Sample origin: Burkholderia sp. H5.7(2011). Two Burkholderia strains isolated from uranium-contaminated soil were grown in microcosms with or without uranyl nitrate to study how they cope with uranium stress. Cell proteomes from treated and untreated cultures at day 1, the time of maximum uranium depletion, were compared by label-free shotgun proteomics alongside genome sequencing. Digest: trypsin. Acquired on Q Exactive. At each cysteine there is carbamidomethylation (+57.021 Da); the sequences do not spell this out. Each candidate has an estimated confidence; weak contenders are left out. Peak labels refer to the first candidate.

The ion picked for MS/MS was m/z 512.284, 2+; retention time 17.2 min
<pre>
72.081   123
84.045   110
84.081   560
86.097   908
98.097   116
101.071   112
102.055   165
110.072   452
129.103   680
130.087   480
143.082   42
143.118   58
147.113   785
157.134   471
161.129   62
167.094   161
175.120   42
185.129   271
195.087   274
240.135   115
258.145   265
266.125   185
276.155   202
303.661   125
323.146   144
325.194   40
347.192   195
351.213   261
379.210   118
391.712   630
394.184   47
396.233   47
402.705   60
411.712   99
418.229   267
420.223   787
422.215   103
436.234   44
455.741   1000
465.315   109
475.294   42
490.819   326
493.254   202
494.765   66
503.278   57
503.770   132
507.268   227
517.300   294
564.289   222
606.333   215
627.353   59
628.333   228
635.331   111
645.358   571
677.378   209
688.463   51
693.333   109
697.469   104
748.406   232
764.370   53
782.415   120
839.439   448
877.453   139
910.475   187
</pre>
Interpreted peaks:
mz,ion
147.113,y1
276.155,y2
347.192,y3
418.229,y4
517.300,y5
645.358,y6
782.415,y7
391.712,y7++
839.439,y8
420.223,y8++
910.475,y9
455.741,y9++
185.129,b2
379.210,b4
507.268,b5
606.333,b6
677.378,b7
748.406,b8
877.453,b9
129.103,y1-H2O
130.087,y1-NH3
258.145,y2-H2O
628.333,y6-NH3
411.712,y8-NH3++
157.134,a2
351.213,a4
503.278,precursor-H2O++
503.770,precursor-NH3++
143.082,internal-AA
167.094,internal-GH-CO
195.087,internal-GH
266.125,internal-HQ
323.146,internal-GHQ
394.184,internal-AGHQ
422.215,internal-GHQV
436.234,internal-HQVA
72.081,imm. V
84.045,imm. E-H2O
84.081,imm. K-NH3
86.097,imm. L/I
101.071,imm. Q
102.055,imm. E
110.072,imm. H
Best match: LAGHQVAAEK
Confidence: 0.99
Next best: none
Chemical formula: C44H74N14O14; Monoisotopic mass: 1022.5509 Da; Bond coverage: 9 of 9; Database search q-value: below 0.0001; Observed mass: 1022.553 Da